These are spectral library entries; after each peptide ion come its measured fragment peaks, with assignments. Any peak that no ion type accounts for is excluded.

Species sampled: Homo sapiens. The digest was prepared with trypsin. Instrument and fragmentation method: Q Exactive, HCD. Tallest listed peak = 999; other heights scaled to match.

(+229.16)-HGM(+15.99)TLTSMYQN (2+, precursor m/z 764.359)
mz: 973.496, i: 48, annotation: b7
mz: 955.484, i: 66, annotation: b7-18
mz: 909.495, i: 53, annotation: b7-64
mz: 785.415, i: 70, annotation: b5
mz: 757.422, i: 37, annotation: a5
mz: 721.417, i: 85, annotation: b5-64
mz: 672.333, i: 135, annotation: b4
mz: 608.334, i: 79, annotation: b4-64
mz: 571.285, i: 75, annotation: b3
mz: 507.287, i: 58, annotation: b3-64
mz: 487.251, i: 56, annotation: b7^2
mz: 478.246, i: 130, annotation: b7-18^2
mz: 443.735, i: 52, annotation: b6^2
mz: 434.730, i: 242, annotation: b6-18^2
mz: 424.250, i: 58, annotation: b2
mz: 407.155, i: 61, annotation: y3-17
mz: 393.211, i: 144, annotation: b5^2
mz: 384.206, i: 103, annotation: b5-18^2
mz: 367.228, i: 165, annotation: b1
mz: 339.234, i: 69, annotation: a1
mz: 292.128, i: 201, annotation: internal YQ
mz: 261.119, i: 105, annotation: y2
mz: 244.092, i: 229, annotation: y2-17
mz: 243.108, i: 410, annotation: y2-18
mz: 230.170, i: 169, annotation: intact tag
mz: 219.079, i: 33, annotation: internal SM
mz: 191.084, i: 41, annotation: internal SM-28
mz: 136.075, i: 999, annotation: imm(Y)
mz: 133.061, i: 101, annotation: y1
mz: 104.053, i: 183, annotation: imm(M)
mz: 101.071, i: 140, annotation: imm(Q)
Conf.: 99%

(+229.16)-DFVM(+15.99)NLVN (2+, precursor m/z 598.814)
mz: 852.411, i: 411, annotation: b5
mz: 824.417, i: 103, annotation: a5
mz: 788.413, i: 299, annotation: b5-64
mz: 738.368, i: 415, annotation: b4
mz: 674.370, i: 165, annotation: b4-64
mz: 591.333, i: 999, annotation: b3
mz: 563.339, i: 132, annotation: a3
mz: 492.265, i: 472, annotation: b2
mz: 464.270, i: 129, annotation: a2
mz: 345.197, i: 207, annotation: b1
mz: 232.129, i: 110, annotation: y2
mz: 230.170, i: 549, annotation: intact tag
mz: 215.103, i: 72, annotation: y2-17
mz: 133.061, i: 391, annotation: y1
mz: 120.081, i: 384, annotation: imm(F)
Conf.: 99%

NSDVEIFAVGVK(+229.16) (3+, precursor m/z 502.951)
mz: 702.470, i: 55, annotation: y5
mz: 658.304, i: 61, annotation: b6
mz: 641.277, i: 28, annotation: b6-17
mz: 631.434, i: 145, annotation: y4
mz: 545.220, i: 119, annotation: b5
mz: 532.366, i: 909, annotation: y3
mz: 528.191, i: 37, annotation: b5-17
mz: 527.210, i: 34, annotation: b5-18
mz: 475.344, i: 232, annotation: y2
mz: 431.177, i: 33, annotation: internal SDVE
mz: 416.177, i: 92, annotation: b4
mz: 399.150, i: 27, annotation: b4-17
mz: 388.183, i: 28, annotation: a4
mz: 376.275, i: 959, annotation: y1
mz: 344.145, i: 72, annotation: internal DVE
mz: 342.202, i: 28, annotation: internal VEI
mz: 317.109, i: 165, annotation: b3
mz: 302.134, i: 39, annotation: internal SDV
mz: 300.082, i: 31, annotation: b3-17
mz: 299.098, i: 52, annotation: b3-18
mz: 261.160, i: 31, annotation: internal IF
mz: 243.134, i: 38, annotation: internal EI
mz: 233.165, i: 26, annotation: internal IF-28
mz: 230.170, i: 361, annotation: intact tag
mz: 229.118, i: 105, annotation: internal VE
mz: 228.134, i: 28, annotation: internal AVG
mz: 219.113, i: 58, annotation: internal FA
mz: 215.139, i: 42, annotation: internal EI-28
mz: 215.103, i: 71, annotation: internal DV
mz: 202.082, i: 232, annotation: b2
mz: 191.118, i: 45, annotation: internal FA-28
mz: 187.108, i: 76, annotation: internal DV-28
mz: 185.056, i: 57, annotation: b2-17
mz: 184.072, i: 37, annotation: b2-18
mz: 174.087, i: 78, annotation: a2
mz: 171.113, i: 40, annotation: internal AV
mz: 157.097, i: 53, annotation: internal VG
mz: 143.118, i: 98, annotation: internal AV-28
mz: 120.081, i: 999, annotation: imm(F)
mz: 102.055, i: 37, annotation: imm(E)
Conf.: 99%